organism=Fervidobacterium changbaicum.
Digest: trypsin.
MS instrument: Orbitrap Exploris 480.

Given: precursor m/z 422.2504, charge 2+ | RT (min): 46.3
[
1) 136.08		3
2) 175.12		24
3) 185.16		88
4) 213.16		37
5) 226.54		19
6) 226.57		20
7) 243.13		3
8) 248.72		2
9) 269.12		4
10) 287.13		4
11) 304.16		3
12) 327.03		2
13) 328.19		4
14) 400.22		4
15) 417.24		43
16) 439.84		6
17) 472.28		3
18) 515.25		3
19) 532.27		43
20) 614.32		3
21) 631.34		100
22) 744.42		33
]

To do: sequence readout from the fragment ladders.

Neutral mass 842.486 Da (precursor m/z 422.2504, 2+).

Stepping through the y ions from the C-terminus, beginning from water plus a proton (19.018):
y1 175.12: +156.10 = R
y2 304.16: +129.04 = E
y3 417.24: +113.08 = L/I
y4 532.27: +115.03 = D
y5 631.34: +99.07 = V
y6 744.42: +113.08 = L/I
MH+ exceeds the last y ion by 99.07, corresponding to V

Record: peptide VLVDLER, matched; mass 842.486 Da, calculated. Caveat: nothing in these steps tells L from I.

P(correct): 99%
Explained peaks:
175.12 → y1
185.16 → a2
213.16 → b2
243.13 → LE internal
287.13 → y2-NH3
304.16 → y2
328.19 → LVD internal
400.22 → y3-NH3
417.24 → y3
515.25 → y4-NH3
532.27 → y4
614.32 → y5-NH3
631.34 → y5
744.42 → y6